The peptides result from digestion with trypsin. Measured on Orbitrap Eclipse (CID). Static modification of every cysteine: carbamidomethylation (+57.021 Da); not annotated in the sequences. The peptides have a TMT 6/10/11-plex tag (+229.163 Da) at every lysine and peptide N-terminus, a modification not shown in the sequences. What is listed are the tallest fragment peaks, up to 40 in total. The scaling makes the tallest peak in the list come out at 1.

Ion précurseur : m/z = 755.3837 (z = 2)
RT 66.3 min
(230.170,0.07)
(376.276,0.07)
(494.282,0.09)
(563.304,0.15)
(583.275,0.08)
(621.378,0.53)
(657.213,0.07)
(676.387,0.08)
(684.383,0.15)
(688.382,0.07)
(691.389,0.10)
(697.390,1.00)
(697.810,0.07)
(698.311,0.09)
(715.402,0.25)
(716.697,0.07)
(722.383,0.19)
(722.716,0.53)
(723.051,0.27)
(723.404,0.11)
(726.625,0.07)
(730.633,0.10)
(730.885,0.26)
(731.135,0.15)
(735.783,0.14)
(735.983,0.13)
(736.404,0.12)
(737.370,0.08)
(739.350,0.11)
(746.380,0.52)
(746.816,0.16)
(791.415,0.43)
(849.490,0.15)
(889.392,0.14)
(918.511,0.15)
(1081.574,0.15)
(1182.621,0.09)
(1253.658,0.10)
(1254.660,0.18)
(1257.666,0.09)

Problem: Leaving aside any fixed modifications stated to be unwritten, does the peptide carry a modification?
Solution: Yes, the peptide carries phosphorylation on S3.

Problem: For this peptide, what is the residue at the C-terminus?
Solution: Lysine, K.

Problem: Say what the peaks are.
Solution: cleaved tag at 230.170, y1 at 376.276, b2 at 494.282, b3-H3PO4 at 563.304, y4 at 621.378, b4-H3PO4 at 676.387, y5 at 736.404, precursor-H2O++ at 746.380, b5-H3PO4 at 791.415, y6 at 849.490, b5 at 889.392, y7-H3PO4 at 918.511, y8-H3PO4 at 1081.574

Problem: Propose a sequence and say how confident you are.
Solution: TYS(ph)LDTSGK (99%)

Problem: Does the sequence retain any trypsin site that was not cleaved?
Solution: Missed cleavages: none.

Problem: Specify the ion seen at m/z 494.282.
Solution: m/z 494.282 is labelled b2, which refers to the first 2 residues (TY), charge 1+.

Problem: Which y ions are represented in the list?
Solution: y1, y4, y5 and y6.

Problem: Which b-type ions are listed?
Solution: b2 and b5.